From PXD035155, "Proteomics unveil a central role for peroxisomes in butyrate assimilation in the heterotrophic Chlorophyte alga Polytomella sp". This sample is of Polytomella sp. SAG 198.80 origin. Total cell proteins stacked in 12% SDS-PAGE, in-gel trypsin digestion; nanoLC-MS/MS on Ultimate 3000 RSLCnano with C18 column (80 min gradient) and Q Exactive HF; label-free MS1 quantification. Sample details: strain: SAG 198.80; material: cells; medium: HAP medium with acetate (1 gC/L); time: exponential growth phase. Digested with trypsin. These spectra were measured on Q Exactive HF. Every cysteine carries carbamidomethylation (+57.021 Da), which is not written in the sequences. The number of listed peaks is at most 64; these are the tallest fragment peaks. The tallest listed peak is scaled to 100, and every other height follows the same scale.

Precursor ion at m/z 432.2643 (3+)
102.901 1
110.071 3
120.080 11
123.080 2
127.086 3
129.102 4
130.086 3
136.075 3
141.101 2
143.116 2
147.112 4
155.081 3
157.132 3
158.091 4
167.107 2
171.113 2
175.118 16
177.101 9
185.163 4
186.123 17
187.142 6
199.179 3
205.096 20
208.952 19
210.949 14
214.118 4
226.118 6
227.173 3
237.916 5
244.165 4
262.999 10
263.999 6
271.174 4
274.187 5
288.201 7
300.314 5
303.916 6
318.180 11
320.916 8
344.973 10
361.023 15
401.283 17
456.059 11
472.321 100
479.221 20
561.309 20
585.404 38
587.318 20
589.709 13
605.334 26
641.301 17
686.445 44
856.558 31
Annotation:
175.118,y1+
288.201,y2+
401.283,y3+
472.321,y4+
585.404,y5+
686.445,y6+
856.558,y8+
214.118,b2+
158.091,y1-NH3+
271.174,y2-NH3+
479.221,b6-NH3+
186.123,a2+
127.086,GP-CO internal
143.116,GL-CO internal
155.081,GP internal
171.113,GL internal
199.179,II-CO internal
226.118,GPA internal
227.173,II internal
Best candidate: NVGPAGLTIAIIR, 99%
Mods: none
Elemental formula: C58H103N17O16
Theoretical neutral mass: 1293.7769 Da
Mass error: -4.5 ppm
Matched intensity: 52%
Bonds covered: 8 of 12
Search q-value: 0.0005
Protein: Phosphoserine aminotransferase (PPAR00522_LOCUS22059, A0A7S0VRF6)
Location: 227-239